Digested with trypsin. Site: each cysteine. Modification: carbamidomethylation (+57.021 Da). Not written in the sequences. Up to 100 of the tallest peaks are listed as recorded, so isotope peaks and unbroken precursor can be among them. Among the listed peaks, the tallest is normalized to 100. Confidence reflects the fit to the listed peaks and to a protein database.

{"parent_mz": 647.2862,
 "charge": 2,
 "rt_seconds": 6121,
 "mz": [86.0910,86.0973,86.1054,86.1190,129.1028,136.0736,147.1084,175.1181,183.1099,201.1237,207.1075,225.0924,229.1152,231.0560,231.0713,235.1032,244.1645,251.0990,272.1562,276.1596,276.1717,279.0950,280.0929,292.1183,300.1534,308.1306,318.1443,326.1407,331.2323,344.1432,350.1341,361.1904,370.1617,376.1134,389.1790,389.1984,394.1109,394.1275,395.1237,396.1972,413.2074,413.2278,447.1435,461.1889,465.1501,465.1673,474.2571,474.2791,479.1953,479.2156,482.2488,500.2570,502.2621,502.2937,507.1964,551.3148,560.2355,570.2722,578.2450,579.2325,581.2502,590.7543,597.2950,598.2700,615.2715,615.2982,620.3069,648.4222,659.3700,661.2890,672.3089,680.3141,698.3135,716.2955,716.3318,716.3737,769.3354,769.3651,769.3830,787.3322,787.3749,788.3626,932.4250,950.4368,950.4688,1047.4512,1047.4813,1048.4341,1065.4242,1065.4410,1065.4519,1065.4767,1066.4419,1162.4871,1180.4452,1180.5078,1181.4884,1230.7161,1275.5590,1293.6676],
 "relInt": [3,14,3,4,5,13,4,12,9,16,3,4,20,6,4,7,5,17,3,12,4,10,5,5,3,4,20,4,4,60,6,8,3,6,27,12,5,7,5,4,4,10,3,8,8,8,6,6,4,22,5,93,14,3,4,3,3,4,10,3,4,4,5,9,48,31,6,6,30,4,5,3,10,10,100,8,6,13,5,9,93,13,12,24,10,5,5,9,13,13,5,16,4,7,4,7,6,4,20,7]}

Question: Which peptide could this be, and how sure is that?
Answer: LDDYATN[Deamidated]SHTR 0.99

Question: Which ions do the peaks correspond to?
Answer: 175.1181 -> y1, 276.1717 -> y2, 413.2278 -> y3, 500.2570 -> y4, 716.3318 -> y6, 787.3749 -> y7, 950.4368 -> y8, 1065.4519 -> y9, 1180.5078 -> y10, 590.7543 -> y10²⁺, 229.1152 -> b2, 344.1432 -> b3, 578.2450 -> b5, 560.2355 -> b10²⁺, 396.1972 -> y3-NH3, 482.2488 -> y4-H2O, 598.2700 -> y5-NH3, 698.3135 -> y6-H2O, 769.3651 -> y7-H2O, 932.4250 -> y8-H2O, 1047.4512 -> y9-H2O, 1048.4341 -> y9-NH3, 1162.4871 -> y10-H2O, 326.1407 -> b3-H2O, 661.2890 -> b6-H2O, 201.1237 -> a2, 350.1341 -> internal DYA, 394.1275 -> internal DDY, 86.0973 -> imm L/I, 136.0736 -> imm Y

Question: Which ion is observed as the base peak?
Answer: The peak at m/z 716.3318 is assigned to y6, which represents the last 6 residues (TNSHTR), charge 1+.

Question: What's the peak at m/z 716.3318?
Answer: Ion y6 is the peak at m/z 716.3318: the last 6 residues (TNSHTR), charge 1+.

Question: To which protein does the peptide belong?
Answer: Cytotoxin associated protein A (cagA, Q14U69, Helicobacter pylori), residues 1124 to 1134.

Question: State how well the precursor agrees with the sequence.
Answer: The calculated m/z comes out at 647.2889, for an error of -4.2 ppm.